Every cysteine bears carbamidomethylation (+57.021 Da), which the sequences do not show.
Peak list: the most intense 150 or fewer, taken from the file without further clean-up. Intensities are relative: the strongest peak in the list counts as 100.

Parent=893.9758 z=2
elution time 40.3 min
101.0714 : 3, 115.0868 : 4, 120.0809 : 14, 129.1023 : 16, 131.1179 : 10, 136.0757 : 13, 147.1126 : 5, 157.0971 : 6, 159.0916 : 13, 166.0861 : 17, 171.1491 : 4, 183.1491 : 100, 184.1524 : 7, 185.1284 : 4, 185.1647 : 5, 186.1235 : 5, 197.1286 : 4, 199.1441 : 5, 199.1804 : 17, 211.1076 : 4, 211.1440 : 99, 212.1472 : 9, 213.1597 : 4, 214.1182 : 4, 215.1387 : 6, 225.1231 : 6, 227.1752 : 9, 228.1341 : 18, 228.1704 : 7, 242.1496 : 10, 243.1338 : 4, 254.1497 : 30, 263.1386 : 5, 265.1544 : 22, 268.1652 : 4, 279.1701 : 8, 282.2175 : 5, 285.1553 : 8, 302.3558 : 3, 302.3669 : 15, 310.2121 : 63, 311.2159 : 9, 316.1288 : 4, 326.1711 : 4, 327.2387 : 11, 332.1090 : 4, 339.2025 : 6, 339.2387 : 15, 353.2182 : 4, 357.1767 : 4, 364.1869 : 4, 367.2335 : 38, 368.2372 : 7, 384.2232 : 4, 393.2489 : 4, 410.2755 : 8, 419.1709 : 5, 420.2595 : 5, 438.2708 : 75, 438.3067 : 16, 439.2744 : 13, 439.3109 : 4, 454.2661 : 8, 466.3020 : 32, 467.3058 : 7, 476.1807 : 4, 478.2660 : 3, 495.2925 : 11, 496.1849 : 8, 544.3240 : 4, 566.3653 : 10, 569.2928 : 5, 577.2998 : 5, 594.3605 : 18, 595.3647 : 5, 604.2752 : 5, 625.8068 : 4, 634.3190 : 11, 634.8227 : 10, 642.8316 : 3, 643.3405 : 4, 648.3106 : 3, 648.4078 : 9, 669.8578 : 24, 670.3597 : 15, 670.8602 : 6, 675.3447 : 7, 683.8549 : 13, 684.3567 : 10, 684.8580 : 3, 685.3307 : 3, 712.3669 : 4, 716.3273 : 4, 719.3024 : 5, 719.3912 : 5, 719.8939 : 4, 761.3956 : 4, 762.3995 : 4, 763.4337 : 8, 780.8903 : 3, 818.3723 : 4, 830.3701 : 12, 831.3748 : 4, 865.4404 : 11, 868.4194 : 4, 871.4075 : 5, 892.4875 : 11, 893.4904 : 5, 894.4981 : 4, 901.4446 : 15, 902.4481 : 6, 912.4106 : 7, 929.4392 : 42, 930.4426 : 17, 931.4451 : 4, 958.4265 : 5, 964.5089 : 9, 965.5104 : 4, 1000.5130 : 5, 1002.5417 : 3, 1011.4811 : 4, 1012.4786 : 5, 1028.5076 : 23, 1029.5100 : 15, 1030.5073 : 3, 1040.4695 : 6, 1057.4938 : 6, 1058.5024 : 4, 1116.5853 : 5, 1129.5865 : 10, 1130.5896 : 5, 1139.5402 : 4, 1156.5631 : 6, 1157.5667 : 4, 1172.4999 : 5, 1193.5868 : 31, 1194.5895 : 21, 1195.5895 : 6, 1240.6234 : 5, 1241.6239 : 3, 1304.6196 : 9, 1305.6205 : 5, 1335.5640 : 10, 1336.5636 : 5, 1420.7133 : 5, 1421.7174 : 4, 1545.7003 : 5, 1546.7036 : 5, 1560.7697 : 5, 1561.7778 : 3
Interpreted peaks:
166.0861	y1 +F
265.1544	y2 +V
478.2660	y4 +NV
868.4194	y7 +KDM[Oxidation]
1193.5868	y10 +PLD
1420.7133	y12 +VQ
157.0971	b2 +GV
254.1497	b3 +P
367.2335	b4 +I
466.3020	b5 +V
594.3605	b6 +Q
712.3669	b13^2+
1129.5865	y10-64
1304.6196	y11-17
129.1023	a2
339.2387	a4
438.3067	a5
566.3653	a6
101.0714	imm. Q
120.0809	imm. F
368.2372	b4 iso1
439.3109	a5 iso1
467.3058	b5 iso1
595.3647	b6 iso1
1130.5896	y10-64 iso1
1194.5895	y10 iso1
1195.5895	y10 iso2
1305.6205	y11-17 iso1
1421.7174	y12 iso1
Leading candidate: GVPIVQPLDKDM[Oxidation]NVVF
Est. probability: 99%
Monoisotopic mass: 1785.9335 Da
Matched intensity: 24%
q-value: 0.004
Neutral mass: 1785.937 Da
Residues the ladder does not order: G1-V2, P7-D9, K10-M12

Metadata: Species sampled: Legionella pneumophila. For digestion, trypsin was used. Mass spectrometer Q Exactive, fragmentation HCD.